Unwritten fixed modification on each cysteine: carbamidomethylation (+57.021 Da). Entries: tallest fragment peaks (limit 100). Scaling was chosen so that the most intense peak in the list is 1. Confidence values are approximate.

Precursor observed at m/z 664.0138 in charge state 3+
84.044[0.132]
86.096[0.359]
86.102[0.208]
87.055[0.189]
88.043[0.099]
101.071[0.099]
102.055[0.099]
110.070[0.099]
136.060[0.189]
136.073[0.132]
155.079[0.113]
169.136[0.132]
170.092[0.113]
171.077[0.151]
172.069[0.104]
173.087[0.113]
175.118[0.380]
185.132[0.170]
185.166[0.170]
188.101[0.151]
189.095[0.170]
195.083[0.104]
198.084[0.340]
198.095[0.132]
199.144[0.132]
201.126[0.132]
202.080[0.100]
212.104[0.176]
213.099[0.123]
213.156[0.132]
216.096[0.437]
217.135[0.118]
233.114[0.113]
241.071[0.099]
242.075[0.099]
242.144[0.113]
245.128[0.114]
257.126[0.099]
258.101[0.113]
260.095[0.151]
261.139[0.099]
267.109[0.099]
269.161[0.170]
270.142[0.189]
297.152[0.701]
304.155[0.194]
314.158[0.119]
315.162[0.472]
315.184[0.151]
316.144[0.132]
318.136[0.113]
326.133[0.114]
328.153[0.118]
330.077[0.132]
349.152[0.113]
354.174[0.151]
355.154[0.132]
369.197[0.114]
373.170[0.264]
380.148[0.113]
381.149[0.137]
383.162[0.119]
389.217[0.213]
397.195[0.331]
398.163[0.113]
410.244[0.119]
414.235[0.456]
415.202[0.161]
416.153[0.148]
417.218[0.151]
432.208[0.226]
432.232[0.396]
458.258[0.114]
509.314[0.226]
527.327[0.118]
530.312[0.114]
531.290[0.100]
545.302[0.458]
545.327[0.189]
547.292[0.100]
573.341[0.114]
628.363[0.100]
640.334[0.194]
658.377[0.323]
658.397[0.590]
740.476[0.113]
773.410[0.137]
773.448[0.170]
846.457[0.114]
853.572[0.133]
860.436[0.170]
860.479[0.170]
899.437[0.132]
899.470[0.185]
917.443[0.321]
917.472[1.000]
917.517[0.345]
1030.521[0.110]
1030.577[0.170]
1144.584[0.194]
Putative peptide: NTVVIMTSNLGSDLIQER 99%
Mods: none
Formula: C83H144N24O30S
Theoretical neutral mass: 1989.0201 Da
Precursor error: -0.3 ppm
Measured neutral mass: 1989.020 Da
Order not shown by the fragments: N1-T2, M6-S8, N9-L10, I15-E17
Explained peaks: 84.044 -> E-H2O immonium, 86.096 -> L/I immonium, 87.055 -> a1+, 101.071 -> Q immonium, 102.055 -> E immonium, 175.118 -> y1+, 188.101 -> a2+, 198.084 -> b2-H2O+, 216.096 -> b2+, 297.152 -> b3-H2O+, 315.162 -> b3+, 373.170 -> internal LGSD, 414.235 -> b4+, 415.202 -> y3-NH3+, 509.314 -> b5-H2O+, 527.327 -> b5+, 545.302 -> y4+, 658.397 -> y5+, 773.410 -> y6+, 860.436 -> y7+, 899.470 -> y8-H2O+, 917.472 -> y8+, 1144.584 -> y10+

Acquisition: organism=Klebsiella pneumoniae. The sample: extract: phosphopeptide enrichment. The sample was digested using trypsin. Acquisition instrument: TripleTOF 5600.